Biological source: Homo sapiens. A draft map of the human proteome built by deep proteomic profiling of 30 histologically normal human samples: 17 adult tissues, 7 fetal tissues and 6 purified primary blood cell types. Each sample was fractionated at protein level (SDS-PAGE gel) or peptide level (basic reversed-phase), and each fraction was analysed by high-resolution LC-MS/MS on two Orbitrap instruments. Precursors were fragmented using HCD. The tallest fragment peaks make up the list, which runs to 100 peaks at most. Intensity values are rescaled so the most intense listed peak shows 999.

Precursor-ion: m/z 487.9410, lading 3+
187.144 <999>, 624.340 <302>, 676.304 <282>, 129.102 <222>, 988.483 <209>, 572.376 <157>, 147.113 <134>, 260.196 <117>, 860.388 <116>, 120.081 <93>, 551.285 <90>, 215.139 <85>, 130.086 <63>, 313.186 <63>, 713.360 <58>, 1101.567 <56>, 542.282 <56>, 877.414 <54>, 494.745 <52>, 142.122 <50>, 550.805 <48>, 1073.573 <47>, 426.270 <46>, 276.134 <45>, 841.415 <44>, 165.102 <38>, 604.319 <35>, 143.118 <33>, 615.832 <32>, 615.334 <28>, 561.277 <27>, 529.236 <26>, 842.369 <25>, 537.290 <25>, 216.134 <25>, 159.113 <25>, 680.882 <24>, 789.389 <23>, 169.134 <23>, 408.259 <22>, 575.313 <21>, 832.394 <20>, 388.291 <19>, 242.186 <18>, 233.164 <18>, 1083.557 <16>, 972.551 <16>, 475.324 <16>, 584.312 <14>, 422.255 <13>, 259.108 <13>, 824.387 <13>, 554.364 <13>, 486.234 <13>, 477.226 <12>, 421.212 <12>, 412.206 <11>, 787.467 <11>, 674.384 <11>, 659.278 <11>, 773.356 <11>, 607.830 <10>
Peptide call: TIFQERDPSKIK (secure, 99%)
Mods: none
Chemical formula: C65H108N18O20
Calculated monoisotopic mass: 1460.7987 Da
Error: +1.7 ppm
Backbone bonds with an ion: 10 of 11
From protein: Glyceraldehyde-3-phosphate dehydrogenase (GAPDH, P04406)
Measured neutral mass: 1460.801 Da
Explained peaks: 187.144: a2, 624.340: y10²⁺, 129.102: y1-H2O, 572.376: y5, 147.113: y1, 260.196: y2, 120.081: immonium F, 215.139: b2, 130.086: y1-NH3, 313.186: internal-PSK, 550.805: y9²⁺, 426.270: internal-PSKI, 276.134: internal-FQ, 615.832: y10-NH3²⁺, 615.334: y10-H2O²⁺, 561.277: internal-FQER, 529.236: internal-QERD, 216.134: internal-SK, 680.882: y11²⁺, 388.291: y3, 242.186: y2-H2O, 972.551: y8, 475.324: y4, 422.255: y7²⁺, 554.364: y5-H2O